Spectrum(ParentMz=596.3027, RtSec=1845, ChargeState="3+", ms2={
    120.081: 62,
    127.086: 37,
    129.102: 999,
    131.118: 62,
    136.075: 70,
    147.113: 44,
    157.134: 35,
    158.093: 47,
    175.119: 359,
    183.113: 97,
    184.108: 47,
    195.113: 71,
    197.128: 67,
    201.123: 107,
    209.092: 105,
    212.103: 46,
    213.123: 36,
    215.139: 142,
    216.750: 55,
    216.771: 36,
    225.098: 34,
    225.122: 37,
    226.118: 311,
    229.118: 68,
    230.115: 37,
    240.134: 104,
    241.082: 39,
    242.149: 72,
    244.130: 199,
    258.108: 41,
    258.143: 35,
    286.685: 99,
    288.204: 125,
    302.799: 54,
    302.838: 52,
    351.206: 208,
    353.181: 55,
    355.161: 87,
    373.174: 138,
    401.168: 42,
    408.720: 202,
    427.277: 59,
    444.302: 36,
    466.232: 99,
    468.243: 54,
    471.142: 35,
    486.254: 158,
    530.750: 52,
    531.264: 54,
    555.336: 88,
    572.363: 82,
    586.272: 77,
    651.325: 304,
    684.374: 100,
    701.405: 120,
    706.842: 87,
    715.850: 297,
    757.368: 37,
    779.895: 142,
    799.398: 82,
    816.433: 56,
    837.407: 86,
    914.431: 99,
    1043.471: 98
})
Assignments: 175.119 is y1 +R, 288.204 is y2 +L, 444.302 is y3 +R, 572.363 is y4 +Q, 286.685 is y4^2, 701.405 is y5 +E, 351.206 is y5^2, 816.433 is y6 +D, 408.720 is y6^2, 466.232 is y7^2 +D, 530.750 is y8^2 +E, 651.325 is y10^2 +LQ, 715.850 is y11^2 +E, 779.895 is y12^2 +K, 837.407 is y13^2 +D, 229.118 is b2 +ID, 486.254 is b4 +KE, 158.093 is y1-17, 427.277 is y3-17, 555.336 is y4-17, 684.374 is y5-17, 799.398 is y6-17, 914.431 is y7-17, 1043.471 is y8-17, 586.272 is y9-17^2, 706.842 is y11-18^2, 468.243 is b4-18, 201.123 is a2, 230.115 is int. QE-28, 240.134 is int. KE-18, 242.149 is int. LQ, 244.130 is int. DK, 258.108 is int. QE, 258.143 is int. KE, 355.161 is int. DKE-18, 373.174 is int. DKE
Possible sequences:
1. IDKELQEDDEQRLR [firm, 99%]
Bond coverage: 12 of 13

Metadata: Sample conditions: material: conidial surface peptides (trypsin shaving); medium: potato dextrose agar. Digest: trypsin. The experiment used Q Exactive HF as its mass spectrometer.